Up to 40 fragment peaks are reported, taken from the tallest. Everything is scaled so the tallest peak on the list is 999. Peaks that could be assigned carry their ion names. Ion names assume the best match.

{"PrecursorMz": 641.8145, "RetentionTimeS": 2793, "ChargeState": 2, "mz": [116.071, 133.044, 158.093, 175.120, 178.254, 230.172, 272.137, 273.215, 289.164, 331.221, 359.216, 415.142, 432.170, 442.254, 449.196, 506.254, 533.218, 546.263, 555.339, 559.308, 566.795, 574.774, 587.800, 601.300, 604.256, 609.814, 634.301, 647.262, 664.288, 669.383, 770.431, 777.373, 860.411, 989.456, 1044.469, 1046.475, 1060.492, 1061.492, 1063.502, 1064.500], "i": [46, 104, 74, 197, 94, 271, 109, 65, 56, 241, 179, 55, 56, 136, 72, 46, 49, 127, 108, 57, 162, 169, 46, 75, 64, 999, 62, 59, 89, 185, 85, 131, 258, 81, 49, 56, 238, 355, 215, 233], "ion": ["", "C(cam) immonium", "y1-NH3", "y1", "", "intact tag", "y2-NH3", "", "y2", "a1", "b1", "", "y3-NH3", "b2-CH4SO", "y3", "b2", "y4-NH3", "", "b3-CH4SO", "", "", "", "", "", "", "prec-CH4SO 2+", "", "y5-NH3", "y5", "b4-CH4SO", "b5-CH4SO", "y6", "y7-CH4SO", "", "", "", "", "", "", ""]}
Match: [TMT6plex]-EM[Oxidation]LNTC[Carbamidomethyl]NR
P(correct): 0.99
Precursor mass error: +10.6 ppm; Protein match: Glycolate oxidase iron-sulfur subunit (Dhaf_4384, B8FVI7); Measured neutral mass: 1281.614 Da; Termini: one end was not made by the enzyme; Residues whose order the peaks leave open: N4-T5

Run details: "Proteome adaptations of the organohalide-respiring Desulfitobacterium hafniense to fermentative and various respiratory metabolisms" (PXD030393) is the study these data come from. Taxonomy: Desulfitobacterium hafniense DCB-2. Conditions of this sample: strain: DCB-2; material: cells; extract: OFF-Gel peptide fraction; fraction: 07. Protein digestion was performed with trypsin. Instrument = Orbitrap Fusion Lumos; fragmentation = HCD.